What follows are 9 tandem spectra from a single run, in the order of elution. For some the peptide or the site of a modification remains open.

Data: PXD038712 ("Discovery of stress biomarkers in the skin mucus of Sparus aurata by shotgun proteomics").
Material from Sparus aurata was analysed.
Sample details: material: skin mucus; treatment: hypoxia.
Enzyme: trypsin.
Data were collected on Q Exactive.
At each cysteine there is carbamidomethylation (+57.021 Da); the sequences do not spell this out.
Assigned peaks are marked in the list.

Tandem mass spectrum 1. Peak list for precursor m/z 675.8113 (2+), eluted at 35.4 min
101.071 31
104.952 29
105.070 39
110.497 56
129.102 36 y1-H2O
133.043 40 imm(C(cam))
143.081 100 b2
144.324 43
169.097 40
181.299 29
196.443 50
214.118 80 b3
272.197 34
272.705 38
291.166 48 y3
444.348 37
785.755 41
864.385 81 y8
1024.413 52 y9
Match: AAALCNACDLSGK
Conf.: probable, 90%
Other candidates: none
Precursor error: +0.9 ppm; Share of listed intensity explained: 48%; Protein: Trafficking protein particle complex subunit 11 (TRAPPC11, A0A671V6Y8)

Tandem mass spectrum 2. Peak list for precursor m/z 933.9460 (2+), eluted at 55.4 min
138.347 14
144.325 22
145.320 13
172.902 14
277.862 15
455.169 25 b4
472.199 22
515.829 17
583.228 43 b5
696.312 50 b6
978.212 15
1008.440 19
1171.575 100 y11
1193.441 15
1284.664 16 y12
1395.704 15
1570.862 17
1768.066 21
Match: GEMHQIPTMQNGPDLAK
Conf.: uncertain, 60%
Other candidates: none

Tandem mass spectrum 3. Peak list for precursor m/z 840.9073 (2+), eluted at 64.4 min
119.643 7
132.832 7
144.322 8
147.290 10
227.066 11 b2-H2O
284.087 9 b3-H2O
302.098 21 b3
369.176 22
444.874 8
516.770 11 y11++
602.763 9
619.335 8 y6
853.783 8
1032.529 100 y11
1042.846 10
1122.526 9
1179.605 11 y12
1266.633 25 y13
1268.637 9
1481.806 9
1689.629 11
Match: EDGISFPSASAQGSTVK
Conf.: probable, 90%
Other candidates: none
Precursor error: -0.1 ppm; Share of listed intensity explained: 61%; Protein: Signal transducing adaptor molecule (SH3 domain and ITAM motif) 2 (STAM2, A0A671X2I0)

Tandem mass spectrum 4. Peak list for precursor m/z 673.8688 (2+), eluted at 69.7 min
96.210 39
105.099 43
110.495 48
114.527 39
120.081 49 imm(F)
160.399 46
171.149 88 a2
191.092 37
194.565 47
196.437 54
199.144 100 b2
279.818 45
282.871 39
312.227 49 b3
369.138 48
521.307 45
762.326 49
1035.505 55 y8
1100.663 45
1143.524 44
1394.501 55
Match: VVIFQQEIENK
Conf.: uncertain, 60%
Other candidates: none

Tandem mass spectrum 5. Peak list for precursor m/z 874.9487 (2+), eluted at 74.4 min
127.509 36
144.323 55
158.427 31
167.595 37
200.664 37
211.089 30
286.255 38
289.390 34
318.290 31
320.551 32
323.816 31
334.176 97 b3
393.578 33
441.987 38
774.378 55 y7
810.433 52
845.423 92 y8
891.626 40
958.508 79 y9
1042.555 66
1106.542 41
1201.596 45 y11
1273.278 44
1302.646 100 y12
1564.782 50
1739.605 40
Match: YGLLTNEIAQQQASGR
Conf.: probable, 90%
Other candidates: none
Precursor error: -1.4 ppm; Share of listed intensity explained: 37%; Protein: RNA helicase (DHX58, A0A671XPU7)

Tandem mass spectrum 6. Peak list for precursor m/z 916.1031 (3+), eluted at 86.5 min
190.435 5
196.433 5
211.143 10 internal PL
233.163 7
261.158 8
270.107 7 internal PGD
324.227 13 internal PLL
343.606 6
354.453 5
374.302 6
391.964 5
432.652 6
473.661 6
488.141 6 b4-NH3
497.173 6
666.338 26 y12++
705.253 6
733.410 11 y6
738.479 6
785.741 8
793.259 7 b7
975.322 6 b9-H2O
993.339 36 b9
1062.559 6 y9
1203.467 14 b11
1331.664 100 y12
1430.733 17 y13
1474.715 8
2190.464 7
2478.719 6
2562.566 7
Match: QCTDCGAAEPLLVPGDLTDEETVKK
Conf.: probable, 90%
Other candidates: none
Precursor error: +1.4 ppm; Share of listed intensity explained: 69%; Protein: Zgc:101858 (zgc:101858, A0A671XMP5)

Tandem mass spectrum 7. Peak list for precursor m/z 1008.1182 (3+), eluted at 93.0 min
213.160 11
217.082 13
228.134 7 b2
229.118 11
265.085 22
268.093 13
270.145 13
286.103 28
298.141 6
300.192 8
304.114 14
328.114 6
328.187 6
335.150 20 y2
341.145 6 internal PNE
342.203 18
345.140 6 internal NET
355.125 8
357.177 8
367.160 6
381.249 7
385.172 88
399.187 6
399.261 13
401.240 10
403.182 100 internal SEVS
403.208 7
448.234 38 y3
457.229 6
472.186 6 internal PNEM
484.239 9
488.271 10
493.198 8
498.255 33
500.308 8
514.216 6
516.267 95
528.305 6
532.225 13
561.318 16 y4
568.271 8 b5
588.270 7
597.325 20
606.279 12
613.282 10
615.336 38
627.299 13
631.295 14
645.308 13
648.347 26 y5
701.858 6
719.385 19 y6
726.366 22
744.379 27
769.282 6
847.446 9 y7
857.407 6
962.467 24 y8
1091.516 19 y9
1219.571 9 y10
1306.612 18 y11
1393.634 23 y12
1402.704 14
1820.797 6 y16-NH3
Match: NLPNEMANETAESEVSSQEDQASIICR
Conf.: secure, 99%
Other candidates: none
Precursor error: +1.2 ppm; Share of listed intensity explained: 33%; Protein: Crystallin beta-gamma domain containing 1a (crybg1a, A0A671W128)

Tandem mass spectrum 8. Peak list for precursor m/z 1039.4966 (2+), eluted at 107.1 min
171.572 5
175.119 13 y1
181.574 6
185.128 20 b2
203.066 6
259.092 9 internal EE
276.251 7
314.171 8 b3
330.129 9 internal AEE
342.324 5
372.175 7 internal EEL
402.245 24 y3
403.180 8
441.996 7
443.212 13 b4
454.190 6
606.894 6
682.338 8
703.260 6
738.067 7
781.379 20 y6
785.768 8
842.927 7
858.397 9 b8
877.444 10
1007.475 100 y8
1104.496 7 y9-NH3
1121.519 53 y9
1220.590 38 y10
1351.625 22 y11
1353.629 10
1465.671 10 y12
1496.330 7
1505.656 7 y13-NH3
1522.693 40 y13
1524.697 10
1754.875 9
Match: IAEELGNMVNPETYDNIR
Conf.: secure, 99%
Other candidates: none
Precursor error: +0.0 ppm; Share of listed intensity explained: 75%; Protein: Receptor-interacting serine/threonine-protein kinase 3-like (LOC115586810, A0A671YB67)

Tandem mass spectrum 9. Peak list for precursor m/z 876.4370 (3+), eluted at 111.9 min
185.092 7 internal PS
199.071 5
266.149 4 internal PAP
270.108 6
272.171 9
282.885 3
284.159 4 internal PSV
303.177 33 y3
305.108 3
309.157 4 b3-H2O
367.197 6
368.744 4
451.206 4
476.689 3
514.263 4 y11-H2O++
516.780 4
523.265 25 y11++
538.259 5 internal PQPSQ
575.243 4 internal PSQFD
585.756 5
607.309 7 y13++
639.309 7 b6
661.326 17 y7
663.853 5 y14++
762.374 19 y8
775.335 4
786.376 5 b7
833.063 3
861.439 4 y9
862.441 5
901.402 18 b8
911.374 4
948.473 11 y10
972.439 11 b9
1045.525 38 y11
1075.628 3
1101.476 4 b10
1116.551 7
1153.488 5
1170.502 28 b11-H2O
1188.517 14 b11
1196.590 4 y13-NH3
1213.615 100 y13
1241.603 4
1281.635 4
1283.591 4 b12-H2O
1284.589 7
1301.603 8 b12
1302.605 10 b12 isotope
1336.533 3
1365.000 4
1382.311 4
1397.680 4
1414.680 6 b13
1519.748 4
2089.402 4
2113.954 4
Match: TPQPSQFDAESILPAPSVTGSVDGAR
Conf.: secure, 98%
Other candidates: none
Precursor error: +0.6 ppm; Share of listed intensity explained: 76%; Protein: Caveolae associated protein 2a (CAVIN2, A0A671W2Q9)